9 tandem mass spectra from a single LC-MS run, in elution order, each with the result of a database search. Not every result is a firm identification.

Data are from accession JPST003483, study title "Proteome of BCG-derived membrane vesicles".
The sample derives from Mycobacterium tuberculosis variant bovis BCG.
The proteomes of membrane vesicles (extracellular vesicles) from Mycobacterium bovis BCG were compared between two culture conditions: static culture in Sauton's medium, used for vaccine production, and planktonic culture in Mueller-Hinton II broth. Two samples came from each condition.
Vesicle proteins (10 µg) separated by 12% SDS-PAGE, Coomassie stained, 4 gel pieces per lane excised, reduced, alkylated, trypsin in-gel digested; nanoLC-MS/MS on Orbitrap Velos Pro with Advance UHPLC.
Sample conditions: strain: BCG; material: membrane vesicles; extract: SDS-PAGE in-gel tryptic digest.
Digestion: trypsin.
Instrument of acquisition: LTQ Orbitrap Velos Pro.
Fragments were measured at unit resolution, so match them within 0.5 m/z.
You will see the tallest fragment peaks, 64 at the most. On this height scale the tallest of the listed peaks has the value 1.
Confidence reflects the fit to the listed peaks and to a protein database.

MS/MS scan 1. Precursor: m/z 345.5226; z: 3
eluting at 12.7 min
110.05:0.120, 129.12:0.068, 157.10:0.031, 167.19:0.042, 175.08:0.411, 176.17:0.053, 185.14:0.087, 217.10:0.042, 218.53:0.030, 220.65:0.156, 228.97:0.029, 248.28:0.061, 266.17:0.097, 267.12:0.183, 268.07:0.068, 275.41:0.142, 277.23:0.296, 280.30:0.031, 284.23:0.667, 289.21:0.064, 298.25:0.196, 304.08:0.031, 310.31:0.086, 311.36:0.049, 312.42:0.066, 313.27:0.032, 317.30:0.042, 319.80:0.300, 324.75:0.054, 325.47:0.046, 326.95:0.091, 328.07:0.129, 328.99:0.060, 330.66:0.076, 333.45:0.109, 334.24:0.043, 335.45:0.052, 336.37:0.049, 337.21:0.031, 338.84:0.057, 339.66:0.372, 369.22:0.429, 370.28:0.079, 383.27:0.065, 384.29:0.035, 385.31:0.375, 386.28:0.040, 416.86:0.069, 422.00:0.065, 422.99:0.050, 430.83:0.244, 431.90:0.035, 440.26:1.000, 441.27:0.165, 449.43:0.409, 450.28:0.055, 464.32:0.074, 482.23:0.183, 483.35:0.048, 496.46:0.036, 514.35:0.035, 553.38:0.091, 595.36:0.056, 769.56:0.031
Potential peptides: {"HKSEIAH(cam)R": "90%"}
Formula: C43H71N17O13
Cleavages seen: 6 of 7
Peak annotations:
110.05 Imm-H
157.10 y1-H2O
175.08 y1
185.14 y2++ or y4+++
220.65 y3++
266.17 b2
277.23 y4++
298.25 b5++
339.66 p-H2O+++
369.22 y2
370.28 y2 isotope
385.31 y6++
430.83 b7++
440.26 y3
441.27 y3 isotope
449.43 y7++
482.23 b4
483.35 b4 isotope
553.38 y4
595.36 b5
769.56 y6

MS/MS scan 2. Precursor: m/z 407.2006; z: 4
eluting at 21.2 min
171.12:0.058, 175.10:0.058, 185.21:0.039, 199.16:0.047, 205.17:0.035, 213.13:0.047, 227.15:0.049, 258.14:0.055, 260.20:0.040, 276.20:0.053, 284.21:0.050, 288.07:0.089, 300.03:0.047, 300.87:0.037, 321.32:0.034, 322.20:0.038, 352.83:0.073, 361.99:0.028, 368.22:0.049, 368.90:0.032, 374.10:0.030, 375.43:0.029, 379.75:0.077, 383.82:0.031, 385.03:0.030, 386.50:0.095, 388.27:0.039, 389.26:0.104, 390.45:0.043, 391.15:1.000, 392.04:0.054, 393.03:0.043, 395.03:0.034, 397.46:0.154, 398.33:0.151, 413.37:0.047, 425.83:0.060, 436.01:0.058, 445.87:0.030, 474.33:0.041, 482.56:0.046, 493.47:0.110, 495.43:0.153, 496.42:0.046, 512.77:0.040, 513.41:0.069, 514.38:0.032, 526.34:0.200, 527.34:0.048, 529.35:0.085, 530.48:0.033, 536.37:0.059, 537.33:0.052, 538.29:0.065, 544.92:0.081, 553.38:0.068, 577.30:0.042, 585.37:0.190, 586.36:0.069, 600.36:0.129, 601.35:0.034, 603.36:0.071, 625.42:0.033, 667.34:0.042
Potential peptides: {"M(ox)GDGERIDVVQPHR picked at isotope +1": "80%", "M(ox)GDGERIDVVQ(deam)PHR": "5%"}
Either deamidation, or the instrument picked a heavier isotope.
Peak annotations, taking the likeliest candidate:
175.10 y1
391.15 y3-H2O
392.04 y3-H2O isotope
493.47 y13+++
495.43 b9++
544.92 b10++

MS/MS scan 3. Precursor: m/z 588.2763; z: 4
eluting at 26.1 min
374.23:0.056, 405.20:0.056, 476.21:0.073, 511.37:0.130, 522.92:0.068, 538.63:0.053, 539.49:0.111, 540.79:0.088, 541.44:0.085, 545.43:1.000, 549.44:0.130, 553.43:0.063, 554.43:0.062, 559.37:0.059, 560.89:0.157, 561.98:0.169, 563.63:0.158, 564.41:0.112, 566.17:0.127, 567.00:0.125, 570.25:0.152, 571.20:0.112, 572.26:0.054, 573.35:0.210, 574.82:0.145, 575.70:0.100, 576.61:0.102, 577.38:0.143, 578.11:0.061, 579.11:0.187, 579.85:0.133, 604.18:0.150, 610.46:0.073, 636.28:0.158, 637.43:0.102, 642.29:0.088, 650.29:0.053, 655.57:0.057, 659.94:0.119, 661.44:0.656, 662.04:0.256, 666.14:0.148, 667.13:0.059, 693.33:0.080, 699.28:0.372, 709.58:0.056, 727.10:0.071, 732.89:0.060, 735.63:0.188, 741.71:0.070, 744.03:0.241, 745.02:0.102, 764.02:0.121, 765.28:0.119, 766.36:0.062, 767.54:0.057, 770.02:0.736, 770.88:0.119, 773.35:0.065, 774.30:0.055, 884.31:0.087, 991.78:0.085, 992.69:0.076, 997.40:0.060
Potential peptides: {"AT(-h2o)TIGDEDRNFAGSC(cam)YVHVQK": "20%", "ATT(-h2o)IGDEDRNFAGSC(cam)YVHVQK": "20%", "ATTIGDED(-h2o)RNFAGSC(cam)YVHVQK": "20%", "ATTIGDE(-h2o)DRNFAGSC(cam)YVHVQK": "10%"}
Positional isomers that this scan does not fully resolve.
Peak annotations, taking the likeliest candidate:
374.23 y3
511.37 y4
539.49 y9++
541.44 b6
574.82 y10++
604.18 y15+++
610.46 y5
661.44 y17+++
666.14 b13++
699.28 y18+++
709.58 b14++
735.63 b20+++
773.35 y6
991.78 y17++

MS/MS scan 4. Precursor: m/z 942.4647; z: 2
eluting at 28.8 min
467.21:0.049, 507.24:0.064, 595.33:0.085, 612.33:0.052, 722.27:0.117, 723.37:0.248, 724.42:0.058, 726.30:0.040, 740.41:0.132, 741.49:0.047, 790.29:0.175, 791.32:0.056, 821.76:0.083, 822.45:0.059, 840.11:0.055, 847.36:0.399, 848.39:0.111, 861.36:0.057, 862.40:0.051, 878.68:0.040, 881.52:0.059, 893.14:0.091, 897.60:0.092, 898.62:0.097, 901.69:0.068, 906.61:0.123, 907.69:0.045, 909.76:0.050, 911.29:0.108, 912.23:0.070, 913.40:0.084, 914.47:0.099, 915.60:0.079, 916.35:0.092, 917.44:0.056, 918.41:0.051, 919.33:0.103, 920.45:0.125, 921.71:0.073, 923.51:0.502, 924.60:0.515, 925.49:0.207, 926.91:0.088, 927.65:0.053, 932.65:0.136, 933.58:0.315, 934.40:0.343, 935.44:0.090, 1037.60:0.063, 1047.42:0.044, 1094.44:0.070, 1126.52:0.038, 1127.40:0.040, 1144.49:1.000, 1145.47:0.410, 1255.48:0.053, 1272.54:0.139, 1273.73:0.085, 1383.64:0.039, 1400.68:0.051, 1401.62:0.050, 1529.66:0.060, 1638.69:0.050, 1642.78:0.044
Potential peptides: {"QILEQQPISGPGEW(diox)NR": "85%"}
Formula: C81H126N24O28
Cleavages seen: 10 of 15
Peak annotations:
467.21 b4-NH3
507.24 y3
595.33 b5-NH3
612.33 b5
722.27 b6-H2O
723.37 b6-NH3
724.42 b6-NH3 isotope
740.41 b6
741.49 b6 isotope
790.29 y6
791.32 y6 isotope
821.76 y14++
847.36 y7
848.39 y7 isotope
916.35 y8-H2O
933.58 p-H2O++
934.40 y8
935.44 y8 isotope
1037.60 b9
1047.42 y9
1094.44 b10
1126.52 y10-H2O
1127.40 y10-NH3
1144.49 y10
1145.47 y10 isotope
1255.48 y11-NH3
1272.54 y11
1273.73 y11 isotope
1383.64 y12-NH3
1400.68 y12
1401.62 y12 isotope
1529.66 y13
1642.78 y14

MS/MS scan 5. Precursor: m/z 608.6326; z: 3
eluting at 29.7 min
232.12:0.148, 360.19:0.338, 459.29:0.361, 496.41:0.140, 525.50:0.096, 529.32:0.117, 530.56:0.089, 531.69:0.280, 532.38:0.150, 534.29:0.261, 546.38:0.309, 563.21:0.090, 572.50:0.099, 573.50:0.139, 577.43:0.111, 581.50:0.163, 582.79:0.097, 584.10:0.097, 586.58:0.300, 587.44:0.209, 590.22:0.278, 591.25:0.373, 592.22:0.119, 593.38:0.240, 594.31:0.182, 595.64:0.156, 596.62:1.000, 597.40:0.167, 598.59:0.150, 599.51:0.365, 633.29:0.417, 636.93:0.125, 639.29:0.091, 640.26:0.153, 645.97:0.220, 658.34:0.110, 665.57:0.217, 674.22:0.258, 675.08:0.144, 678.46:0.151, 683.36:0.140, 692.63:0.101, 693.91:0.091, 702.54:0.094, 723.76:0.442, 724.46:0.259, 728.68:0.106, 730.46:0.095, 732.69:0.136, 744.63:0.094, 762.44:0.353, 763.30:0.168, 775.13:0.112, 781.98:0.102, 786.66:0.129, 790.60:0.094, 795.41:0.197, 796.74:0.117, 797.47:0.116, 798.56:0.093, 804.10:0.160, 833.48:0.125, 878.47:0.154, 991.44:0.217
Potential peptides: {"YAN(deam)AIGSAELAESSVQGR": "95%"}
Formula: C76H122N22O30
Cleavages seen: 12 of 17
Peak annotations:
232.12 y2
360.19 y3
459.29 y4
496.41 b10++
529.32 y5-NH3 or y10-H2O++
531.69 b11++
534.29 b5
546.38 y5
591.25 b6
592.22 b6 isotope
596.62 b12++
633.29 y6
645.97 y13++
683.36 b14++
702.54 y14++
723.76 b15-H2O++
762.44 y7
763.30 y7 isotope
795.41 y16++
833.48 y8
878.47 b9
991.44 b10

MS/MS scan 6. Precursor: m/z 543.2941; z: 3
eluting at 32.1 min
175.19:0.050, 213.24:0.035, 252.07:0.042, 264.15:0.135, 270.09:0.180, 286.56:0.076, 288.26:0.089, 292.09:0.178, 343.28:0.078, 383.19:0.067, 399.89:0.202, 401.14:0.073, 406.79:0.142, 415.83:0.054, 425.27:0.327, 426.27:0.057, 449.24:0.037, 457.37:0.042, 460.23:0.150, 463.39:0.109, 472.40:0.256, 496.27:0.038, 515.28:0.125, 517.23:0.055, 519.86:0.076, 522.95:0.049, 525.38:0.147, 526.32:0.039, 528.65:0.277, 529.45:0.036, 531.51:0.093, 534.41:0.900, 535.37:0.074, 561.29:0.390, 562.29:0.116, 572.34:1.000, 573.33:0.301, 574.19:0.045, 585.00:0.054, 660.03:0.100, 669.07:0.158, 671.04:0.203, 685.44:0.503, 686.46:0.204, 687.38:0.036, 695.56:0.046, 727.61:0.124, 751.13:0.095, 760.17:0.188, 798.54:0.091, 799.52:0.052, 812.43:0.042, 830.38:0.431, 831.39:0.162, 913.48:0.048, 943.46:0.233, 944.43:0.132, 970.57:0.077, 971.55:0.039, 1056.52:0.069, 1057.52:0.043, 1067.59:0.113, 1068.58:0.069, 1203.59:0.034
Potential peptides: {"HT(-h2o)APATPGDLLFHIR": "65%", "HTAPAT(-h2o)PGDLLFHIR": "10%"}
Positional isomers that this scan does not fully resolve.
Peak annotations, taking the likeliest candidate:
175.19 y1
213.24 y3++
264.15 a3
288.26 y2
292.09 b3
343.28 y5++
399.89 y6++
406.79 b9-H2O++
415.83 b9++
425.27 y3
426.27 y3 isotope
457.37 y7++
460.23 b5
463.39 b10-H2O++
472.40 b10++
519.86 b11-H2O++
525.38 y9-H2O++
528.65 b11++
534.41 y9++
561.29 b6
562.29 b6 isotope
572.34 y4
573.33 y4 isotope
585.00 y10++
660.03 y12-H2O++
669.07 y12++
671.04 b13++
685.44 y5
686.46 y5 isotope
695.56 y13-H2O++
727.61 b14++
798.54 y6
799.52 y6 isotope
812.43 b9-H2O
830.38 b9
831.39 b9 isotope
913.48 y7
943.46 b10
944.43 b10 isotope
970.57 y8
971.55 y8 isotope
1056.52 b11
1057.52 b11 isotope
1067.59 y9
1068.58 y9 isotope
1203.59 b12

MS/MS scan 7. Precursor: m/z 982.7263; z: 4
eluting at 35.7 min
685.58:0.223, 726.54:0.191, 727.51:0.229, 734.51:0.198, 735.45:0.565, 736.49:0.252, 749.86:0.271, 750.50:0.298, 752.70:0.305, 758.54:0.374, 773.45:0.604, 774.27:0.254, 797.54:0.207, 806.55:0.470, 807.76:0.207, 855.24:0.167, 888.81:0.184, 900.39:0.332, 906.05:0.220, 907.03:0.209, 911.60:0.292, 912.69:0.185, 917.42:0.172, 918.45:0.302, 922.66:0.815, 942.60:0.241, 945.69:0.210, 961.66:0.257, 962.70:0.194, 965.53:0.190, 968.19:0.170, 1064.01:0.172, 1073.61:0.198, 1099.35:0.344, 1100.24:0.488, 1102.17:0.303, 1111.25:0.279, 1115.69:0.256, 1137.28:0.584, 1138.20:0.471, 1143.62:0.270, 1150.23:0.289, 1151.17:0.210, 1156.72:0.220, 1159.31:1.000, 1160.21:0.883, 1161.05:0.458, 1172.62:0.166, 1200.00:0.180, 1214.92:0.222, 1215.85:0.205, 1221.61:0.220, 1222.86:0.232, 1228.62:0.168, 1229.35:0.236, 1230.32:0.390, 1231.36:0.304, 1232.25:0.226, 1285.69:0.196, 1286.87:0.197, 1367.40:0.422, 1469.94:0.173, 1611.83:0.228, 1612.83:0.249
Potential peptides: {"IEPQAPVDKDLYELPPEEAASIPQTPTQLSDVIDR plus an iron(III) ion in place of three protons (+52.911 Da), site not determined": "40%"}
Peak annotations:
685.58 b12++
735.45 b7
736.49 b7 isotope
749.86 b13++
806.55 b14++
855.24 b15++
945.69 y8
1143.62 y10
1159.31 y21++
1230.32 b22++
1469.94 y13
1611.83 b14
1612.83 b29++

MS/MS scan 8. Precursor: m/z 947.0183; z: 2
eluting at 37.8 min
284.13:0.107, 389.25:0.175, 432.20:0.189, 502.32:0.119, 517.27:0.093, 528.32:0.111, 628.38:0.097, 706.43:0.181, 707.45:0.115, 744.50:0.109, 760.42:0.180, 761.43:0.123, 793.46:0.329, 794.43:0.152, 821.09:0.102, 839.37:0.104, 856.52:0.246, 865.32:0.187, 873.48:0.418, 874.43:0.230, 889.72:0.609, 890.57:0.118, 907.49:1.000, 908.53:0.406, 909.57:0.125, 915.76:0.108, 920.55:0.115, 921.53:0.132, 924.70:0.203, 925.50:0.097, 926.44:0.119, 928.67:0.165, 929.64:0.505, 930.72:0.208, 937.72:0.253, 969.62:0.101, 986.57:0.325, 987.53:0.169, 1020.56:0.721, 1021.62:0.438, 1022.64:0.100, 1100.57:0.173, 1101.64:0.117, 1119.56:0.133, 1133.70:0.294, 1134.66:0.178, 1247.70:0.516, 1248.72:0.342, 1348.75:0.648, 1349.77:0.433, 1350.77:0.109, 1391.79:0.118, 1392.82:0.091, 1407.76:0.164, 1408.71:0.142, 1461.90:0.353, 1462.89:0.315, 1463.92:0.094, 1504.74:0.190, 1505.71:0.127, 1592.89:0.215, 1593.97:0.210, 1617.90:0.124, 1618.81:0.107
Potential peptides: {"(cam)-DKMLTNLINSGFILEK": "45%", "DK(cam)MLTNLINSGFILEK": "25%"}
Positional isomers that this scan does not fully resolve.
Peak annotations, taking the likeliest candidate:
284.13 b2-NH3
389.25 y3
432.20 b3
502.32 y4
517.27 a4
528.32 b4-NH3
628.38 b5-H2O
706.43 y6
760.42 b6
793.46 y7
794.43 y7 isotope
856.52 b7-NH3
873.48 b7
874.43 b7 isotope
907.49 y8
908.53 y8 isotope
986.57 b8
987.53 b8 isotope
1020.56 y9
1021.62 y9 isotope
1100.57 b9
1101.64 b9 isotope
1133.70 y10
1134.66 y10 isotope
1247.70 y11
1248.72 y11 isotope
1348.75 y12
1349.77 y12 isotope
1391.79 b12
1392.82 b12 isotope
1461.90 y13
1462.89 y13 isotope
1504.74 b13
1505.71 b13 isotope
1592.89 y14
1593.97 y14 isotope
1617.90 b14
1618.81 b14 isotope

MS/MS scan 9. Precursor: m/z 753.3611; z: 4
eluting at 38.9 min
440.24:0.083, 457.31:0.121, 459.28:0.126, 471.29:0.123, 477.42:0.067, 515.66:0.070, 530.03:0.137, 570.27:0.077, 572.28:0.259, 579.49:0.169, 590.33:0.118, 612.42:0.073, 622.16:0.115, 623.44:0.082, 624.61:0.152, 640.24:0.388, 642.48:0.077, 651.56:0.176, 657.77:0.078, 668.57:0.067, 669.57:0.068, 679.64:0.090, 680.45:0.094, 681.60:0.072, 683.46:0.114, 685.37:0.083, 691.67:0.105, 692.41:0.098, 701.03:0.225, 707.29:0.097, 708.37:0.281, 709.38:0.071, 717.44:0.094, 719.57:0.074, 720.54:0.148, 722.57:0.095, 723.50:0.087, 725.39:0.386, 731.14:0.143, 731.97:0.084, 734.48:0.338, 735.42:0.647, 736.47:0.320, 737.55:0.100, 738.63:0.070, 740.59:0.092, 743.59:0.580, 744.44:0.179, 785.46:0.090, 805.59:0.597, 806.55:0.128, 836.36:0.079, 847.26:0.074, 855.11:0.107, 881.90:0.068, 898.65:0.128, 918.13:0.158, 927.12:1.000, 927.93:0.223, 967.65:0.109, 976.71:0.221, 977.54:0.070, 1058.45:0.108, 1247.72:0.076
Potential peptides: {"SKEDADAGGNLVGSVLC(cam)NLATHVDDPAQR picked at isotope +1": "35%", "SKEDADAGGNLVGSVLC(cam)N(deam)LATHVDDPAQR": "20%", "SKEDADAGGN(deam)LVGSVLC(cam)NLATHVDDPAQR": "15%"}
Peak annotations, taking the likeliest candidate:
471.29 y4
530.03 b11++
579.49 b12++
642.48 b14-H2O++
651.56 b14++ or y18+++
701.03 b15++
717.44 b7
805.59 y14++
847.26 b25+++
855.11 y15++
898.65 y16++
927.12 y17++
976.71 y18++
1058.45 b11